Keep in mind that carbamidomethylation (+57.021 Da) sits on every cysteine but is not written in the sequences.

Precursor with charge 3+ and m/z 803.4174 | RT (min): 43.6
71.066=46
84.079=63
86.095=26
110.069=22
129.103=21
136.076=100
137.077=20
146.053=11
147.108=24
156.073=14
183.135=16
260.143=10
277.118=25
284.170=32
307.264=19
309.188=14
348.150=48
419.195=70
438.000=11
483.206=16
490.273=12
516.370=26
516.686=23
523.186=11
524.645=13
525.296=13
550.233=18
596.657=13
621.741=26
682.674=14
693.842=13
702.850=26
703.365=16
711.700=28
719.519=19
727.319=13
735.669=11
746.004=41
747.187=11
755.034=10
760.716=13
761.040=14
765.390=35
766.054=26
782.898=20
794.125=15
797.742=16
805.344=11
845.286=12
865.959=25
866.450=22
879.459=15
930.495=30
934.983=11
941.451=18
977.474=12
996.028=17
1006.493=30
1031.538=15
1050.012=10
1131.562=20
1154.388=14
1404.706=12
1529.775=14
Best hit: (ac)-AYAAMKPTKPGLEEPQEQIHK
P(correct): 99%
Mods: acetylation on the N-terminus
Chemical formula: C107H170N28O33S
Precursor error: +4.1 ppm
Matched intensity: 45%
Bond coverage: 10 of 20
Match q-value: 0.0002
Protein: 40S ribosomal protein S20-2 (L484_014113, W9RZK8)
Observed mass: 2407.230 Da
Order taken from the database: A1-Y2, P7-K9, P10-E14, P15-Q18
Ion assignments: imm. K-17 = 84.079; imm. L/I = 86.095; imm. H = 110.069; y1-18 = 129.103; imm. Y = 136.076; b2 = 277.118; y2 = 284.170; b3 = 348.150; b4 = 419.195; b5 = 550.233; y12-18^2 = 693.842; y12^2 = 702.850; b14^2 = 765.390; parent-17^3 = 797.742; y15^2 = 865.959; y7 = 879.459; b18^2 = 1006.493; b20^2 = 1131.562; y12 = 1404.706; b14 = 1529.775

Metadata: The sample was prepared from Morus alba. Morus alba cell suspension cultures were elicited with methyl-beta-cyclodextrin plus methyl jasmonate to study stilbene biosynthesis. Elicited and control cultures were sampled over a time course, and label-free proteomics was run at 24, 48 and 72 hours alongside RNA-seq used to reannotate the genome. Sample conditions: material: suspension culture cells; extract: total protein, phenol extraction, tryptic digest. Peptides were generated by digestion with trypsin. The instrument was 6550 iFunnel Q-TOF LC/MS, and the fragmentation method was CID.